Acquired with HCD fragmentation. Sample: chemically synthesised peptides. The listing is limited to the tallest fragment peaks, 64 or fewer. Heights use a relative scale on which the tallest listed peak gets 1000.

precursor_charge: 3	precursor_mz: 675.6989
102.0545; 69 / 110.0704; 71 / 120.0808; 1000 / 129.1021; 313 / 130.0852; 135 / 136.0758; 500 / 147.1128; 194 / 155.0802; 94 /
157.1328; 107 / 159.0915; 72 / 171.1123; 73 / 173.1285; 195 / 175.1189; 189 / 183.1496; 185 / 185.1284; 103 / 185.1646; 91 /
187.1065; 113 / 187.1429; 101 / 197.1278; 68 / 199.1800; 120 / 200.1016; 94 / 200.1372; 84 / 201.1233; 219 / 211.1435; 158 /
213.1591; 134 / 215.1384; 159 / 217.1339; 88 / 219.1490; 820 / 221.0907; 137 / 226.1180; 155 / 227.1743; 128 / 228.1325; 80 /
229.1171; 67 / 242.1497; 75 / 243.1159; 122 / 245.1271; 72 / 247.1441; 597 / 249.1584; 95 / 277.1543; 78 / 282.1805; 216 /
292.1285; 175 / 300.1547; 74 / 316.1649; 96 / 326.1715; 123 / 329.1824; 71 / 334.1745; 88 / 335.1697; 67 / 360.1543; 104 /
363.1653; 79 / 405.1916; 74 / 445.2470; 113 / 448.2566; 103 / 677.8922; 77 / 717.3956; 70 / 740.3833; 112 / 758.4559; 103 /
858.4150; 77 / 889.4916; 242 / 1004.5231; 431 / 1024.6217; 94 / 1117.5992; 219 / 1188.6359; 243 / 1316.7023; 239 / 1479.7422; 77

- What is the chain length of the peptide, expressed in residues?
  18 residues long.

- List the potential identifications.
  VFVSLYGAAIDMNIRLDK
Estimated confidence: very high, 98%
Lower-ranked matches: none

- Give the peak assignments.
  120.0808 -> Imm-F, 129.1021 -> y1-H2O, 130.0852 -> y1-NH3, 136.0758 -> Imm-Y, 147.1128 -> y1, 157.1328 -> internal AI-CO, 173.1285 -> internal SL-CO, 185.1284 -> internal AI, 187.1065 -> internal VS, 200.1016 -> internal GAA, 200.1372 -> internal NI-CO, 201.1233 -> internal SL, 219.1490 -> a2, 221.0907 -> internal YG, 228.1325 -> internal NI, 229.1171 -> internal ID, 247.1441 -> b2, 249.1584 -> internal LY-CO, 277.1543 -> internal LY, 292.1285 -> internal YGA, 300.1547 -> internal AID, 316.1649 -> internal FVS-H2O, 334.1745 -> internal FVS, 363.1653 -> internal YGAA, 445.2470 -> y7++, 740.3833 -> y13++, 758.4559 -> y6, 889.4916 -> y7, 1004.5231 -> y8, 1117.5992 -> y9, 1188.6359 -> y10, 1316.7023 -> y12, 1479.7422 -> y13

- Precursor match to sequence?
  theoretical_mz=675.6994; error=-0.8 ppm.

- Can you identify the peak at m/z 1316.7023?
  m/z 1316.7023 is due to y12, that is, the last 12 residues (GAAIDMNIRLDK), charge 1+.

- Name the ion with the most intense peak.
  At m/z 120.0808 the ion is Imm-F, which denotes the immonium ion of phenylalanine.

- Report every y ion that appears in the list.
  y1, y6, y7, y8, y9, y10, y12 and y13.